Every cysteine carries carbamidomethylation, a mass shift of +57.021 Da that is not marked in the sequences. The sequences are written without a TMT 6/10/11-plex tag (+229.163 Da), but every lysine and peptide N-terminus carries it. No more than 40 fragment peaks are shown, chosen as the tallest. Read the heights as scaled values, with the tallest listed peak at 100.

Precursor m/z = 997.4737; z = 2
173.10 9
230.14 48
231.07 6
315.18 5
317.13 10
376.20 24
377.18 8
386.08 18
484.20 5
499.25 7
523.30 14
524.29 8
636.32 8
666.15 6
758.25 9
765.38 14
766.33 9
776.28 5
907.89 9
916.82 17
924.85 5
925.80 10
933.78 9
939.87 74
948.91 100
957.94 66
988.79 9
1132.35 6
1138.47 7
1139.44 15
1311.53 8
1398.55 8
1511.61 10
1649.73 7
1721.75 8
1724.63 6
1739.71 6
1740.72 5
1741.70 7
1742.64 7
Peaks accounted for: 317.13 (b1+) | 376.20 (y1+) | 377.18 (y1+ isotope) | 386.08 (b2-H3PO4+) | 484.20 (b2+) | 499.25 (b3-H3PO4+) | 523.30 (y2+) | 636.32 (y3+) | 666.15 (b4-H2O+) | 758.25 (b6-H3PO4+) | 765.38 (y4+) | 766.33 (y4+ isotope) | 948.91 (prec-H3PO4++) | 1138.47 (y7+)
Peptide call: SS[+79.9663]LSGDEEDELFK (prob. 0.90); or S[+79.9663]SLSGDEEDELFK (prob. 0.05)
Modified residues: phosphorylation on S2
Molecular formula: C77[13C]8H135N16[15N]2O34P
Precursor mass error: -0.3 ppm
Intensity explained: 39%
Bonds covered: 7 of 12
Source protein: FK506-binding protein 15 (FKBP15, Q5T1M5)
Position in protein: 1161-1173
Protein's organism: Homo sapiens

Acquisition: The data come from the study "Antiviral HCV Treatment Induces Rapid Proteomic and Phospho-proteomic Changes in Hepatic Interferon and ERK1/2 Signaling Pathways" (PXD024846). The sample material stems from Homo sapiens. Sample details: material: liver biopsy; clinical group: chronic hepatitis C virus infection; treatment: before and after direct-acting antiviral therapy mixed in TMT plex. MS used: Orbitrap Fusion. Fragment tolerance: 0.5 m/z.